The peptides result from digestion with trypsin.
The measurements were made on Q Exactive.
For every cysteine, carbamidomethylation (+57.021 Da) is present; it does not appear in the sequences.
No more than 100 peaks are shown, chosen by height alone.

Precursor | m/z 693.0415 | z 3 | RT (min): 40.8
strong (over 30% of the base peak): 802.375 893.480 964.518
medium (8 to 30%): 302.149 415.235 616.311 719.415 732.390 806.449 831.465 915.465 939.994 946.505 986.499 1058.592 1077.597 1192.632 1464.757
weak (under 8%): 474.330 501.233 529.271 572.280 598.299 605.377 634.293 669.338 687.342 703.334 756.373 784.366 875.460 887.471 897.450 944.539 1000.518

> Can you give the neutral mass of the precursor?
2076.103 Da; that is (m/z − 1.00728) times 3.

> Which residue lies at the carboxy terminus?
Lysine, symbol K.

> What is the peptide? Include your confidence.
VVPGFLGGSADLASSNMTLLK
Match confidence: very strong

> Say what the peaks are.
415.24	int. PGFL
474.33	y4
605.38	y5
719.42	y6
806.45	y7
875.46	y8-H2O
893.48	y8
939.99	y19(2+)
946.51	y9-H2O
964.52	y9
1000.52	b11
1077.60	y10
1192.63	y11
1464.76	y15

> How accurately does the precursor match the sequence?
Error +4.9 ppm vs. calculated m/z 693.0381.